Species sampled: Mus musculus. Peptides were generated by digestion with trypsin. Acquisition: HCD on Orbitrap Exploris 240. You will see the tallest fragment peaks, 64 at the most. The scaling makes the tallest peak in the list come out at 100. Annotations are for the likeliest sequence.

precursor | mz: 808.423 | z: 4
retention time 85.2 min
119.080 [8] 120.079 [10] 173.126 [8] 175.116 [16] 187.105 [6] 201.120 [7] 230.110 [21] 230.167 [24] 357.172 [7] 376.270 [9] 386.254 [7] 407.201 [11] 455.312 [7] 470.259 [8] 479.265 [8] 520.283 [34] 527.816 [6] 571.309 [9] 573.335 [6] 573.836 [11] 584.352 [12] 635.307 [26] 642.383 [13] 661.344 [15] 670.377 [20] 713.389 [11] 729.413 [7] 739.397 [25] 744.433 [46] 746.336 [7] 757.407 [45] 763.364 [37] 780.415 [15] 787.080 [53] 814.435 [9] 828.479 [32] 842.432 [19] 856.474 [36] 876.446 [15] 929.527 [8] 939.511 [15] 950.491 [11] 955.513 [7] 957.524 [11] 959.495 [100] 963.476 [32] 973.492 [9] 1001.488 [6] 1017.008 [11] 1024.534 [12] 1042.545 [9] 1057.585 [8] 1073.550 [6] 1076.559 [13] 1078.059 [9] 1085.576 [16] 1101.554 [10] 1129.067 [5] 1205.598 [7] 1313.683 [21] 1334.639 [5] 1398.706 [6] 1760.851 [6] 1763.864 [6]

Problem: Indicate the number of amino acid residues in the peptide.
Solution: Number of residues: 26.

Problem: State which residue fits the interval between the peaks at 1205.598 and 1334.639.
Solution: The spacing of 129.041 matches glutamate (E), whose residue mass is 129.043.

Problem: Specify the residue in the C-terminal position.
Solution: R = arginine.

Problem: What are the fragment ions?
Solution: int LS-28 = 173.126, y1 = 175.116, a2 = 187.105, int LS = 201.120, int TQ = 230.110, whole tag = 230.167, int QLD = 357.172, y3 = 407.201, int PK[TMT6plex] = 455.312, b9-18(2+) = 470.259, b9(2+) = 479.265, y4 = 520.283, b5 = 571.309, int PK[TMT6plex]E = 584.352, y5 = 635.307, a6 = 642.383, b6 = 670.377, int PK[TMT6plex]EE = 713.389, a7 = 729.413, b7-18 = 739.397, y6-17 = 746.336, b7 = 757.407, y6 = 763.364, a8 = 828.479, int PK[TMT6plex]EEE = 842.432, b8 = 856.474, y7 = 876.446, a9 = 929.527, b9-18 = 939.511, y14-18(2+) = 950.491, int PK[TMT6plex]EEEL = 955.513, b9 = 957.524, y14(2+) = 959.495, y8 = 963.476, y15(2+) = 1017.008, a10 = 1057.585, y16(2+) = 1073.550, y9 = 1076.559, b17(2+) = 1078.059, b10 = 1085.576, y17-17(2+) = 1129.067, y10 = 1205.598, b12 = 1313.683, y11 = 1334.639

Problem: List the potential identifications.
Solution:
1. VDRLSVSVTQLDPK[TMT6plex]EEELSLQDITMR (prob. 0.99)

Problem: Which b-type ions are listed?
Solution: b5, b6, b7, b8, b9, b10, b12 and b17.

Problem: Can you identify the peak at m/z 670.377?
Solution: m/z 670.377 is due to b6, that is, the first 6 residues (VDRLSV), charge 1+.